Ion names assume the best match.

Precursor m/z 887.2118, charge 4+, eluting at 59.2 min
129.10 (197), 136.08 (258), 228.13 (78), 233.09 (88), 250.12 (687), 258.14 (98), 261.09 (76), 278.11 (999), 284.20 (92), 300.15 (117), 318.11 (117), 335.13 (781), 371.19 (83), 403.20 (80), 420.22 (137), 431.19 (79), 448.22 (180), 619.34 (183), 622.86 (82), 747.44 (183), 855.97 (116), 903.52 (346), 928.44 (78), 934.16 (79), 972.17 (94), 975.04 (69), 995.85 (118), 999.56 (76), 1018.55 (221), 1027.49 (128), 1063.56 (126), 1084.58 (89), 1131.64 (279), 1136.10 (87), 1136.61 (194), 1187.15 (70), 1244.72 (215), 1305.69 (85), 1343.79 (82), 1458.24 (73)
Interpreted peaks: y6 = 619.34 | y7 = 747.44 | y9 = 903.52 | y10 = 1018.55 | y11 = 1131.64 | y12 = 1244.72 | y12++ = 622.86 | y13 = 1343.79 | y18++ = 975.04 | y21++ = 1136.10 | y27+++ = 972.17 | y28+++ = 995.85 | b2 = 278.11 | b3 = 335.13 | b4 = 448.22 | y1-H2O = 129.10 | y2-H2O = 258.14 | y24-NH3++ = 1305.69 | b2-NH3 = 261.09 | b3-NH3 = 318.11 | b4-NH3 = 431.19 | a2 = 250.12 | a4 = 420.22 | int. QV = 228.13 | int. GIL = 284.20 | int. LAD = 300.15 | int. LADA = 371.19 | immonium Y = 136.08 | y21++ 13C = 1136.61
Ranking:
1) NYGILADATEQVGQHKDAYQVILDGVKGGTKEK	90%
Error: +0.5 ppm; Explained intensity: 86%; Protein's organism: Homo sapiens; Order not fixed by the main ion series: N1-Y2, D7-V12, G13-H15, K16-Q20, G25-V26, G28-K33

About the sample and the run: Species sampled: Homo sapiens. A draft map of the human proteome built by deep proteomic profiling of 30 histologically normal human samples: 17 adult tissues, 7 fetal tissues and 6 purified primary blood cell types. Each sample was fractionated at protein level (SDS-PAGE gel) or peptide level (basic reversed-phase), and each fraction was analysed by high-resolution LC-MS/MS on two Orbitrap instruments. The sample was digested using trypsin. Fragmentation was done with HCD.